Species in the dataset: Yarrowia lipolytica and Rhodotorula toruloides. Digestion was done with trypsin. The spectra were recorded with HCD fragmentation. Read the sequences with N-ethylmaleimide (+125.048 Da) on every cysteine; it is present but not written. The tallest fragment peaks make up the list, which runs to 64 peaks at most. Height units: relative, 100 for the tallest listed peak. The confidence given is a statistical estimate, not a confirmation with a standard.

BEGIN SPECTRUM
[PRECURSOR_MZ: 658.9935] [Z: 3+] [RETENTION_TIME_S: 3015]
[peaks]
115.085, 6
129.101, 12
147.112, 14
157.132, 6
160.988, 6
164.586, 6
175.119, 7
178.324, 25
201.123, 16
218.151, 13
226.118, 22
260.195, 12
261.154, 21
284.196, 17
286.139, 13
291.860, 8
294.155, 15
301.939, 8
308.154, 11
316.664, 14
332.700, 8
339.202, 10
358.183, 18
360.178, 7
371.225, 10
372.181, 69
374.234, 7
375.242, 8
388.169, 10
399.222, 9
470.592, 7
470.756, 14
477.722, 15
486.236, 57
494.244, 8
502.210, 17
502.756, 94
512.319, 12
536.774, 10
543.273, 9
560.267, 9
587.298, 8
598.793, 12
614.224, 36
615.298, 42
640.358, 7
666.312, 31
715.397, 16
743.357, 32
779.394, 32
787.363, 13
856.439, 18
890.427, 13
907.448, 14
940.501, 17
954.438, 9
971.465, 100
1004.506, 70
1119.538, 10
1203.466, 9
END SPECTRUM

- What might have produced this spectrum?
  (ac)-AHHNIQLDPQLVM(ox)SDAK, almost certain, 99%

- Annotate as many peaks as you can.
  {"y1-18": 129.101, "y1": 147.112, "y2-17": 201.123, "y2": 218.151, "int PQ": 226.118, "b5(2+)": 308.154, "int PQL": 339.202, "a3": 360.178, "b6(2+)": 372.181, "b3": 388.169, "y9-64(2+)": 470.756, "b8-17(2+)": 477.722, "b8(2+)": 486.236, "y9-17(2+)": 494.244, "b4": 502.210, "y9(2+)": 502.756, "y10(2+)": 560.267, "b10(2+)": 598.793, "b5": 615.298, "y6": 666.312, "y7-64": 715.397, "b6": 743.357, "y7": 779.394, "b7": 856.439, "y8-17": 890.427, "y8": 907.448, "y9-64": 940.501, "b8-17": 954.438, "b8": 971.465, "y9": 1004.506, "y10": 1119.538}

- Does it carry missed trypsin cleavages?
  None were missed.

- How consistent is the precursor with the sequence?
  The computed m/z is 658.9949; the error is therefore -2.1 ppm.

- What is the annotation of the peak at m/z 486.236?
  m/z 486.236 = b8(2+); the first 8 residues (AHHNIQLD), charge 2+.

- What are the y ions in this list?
  y1, y2, y6, y7, y8, y9 and y10.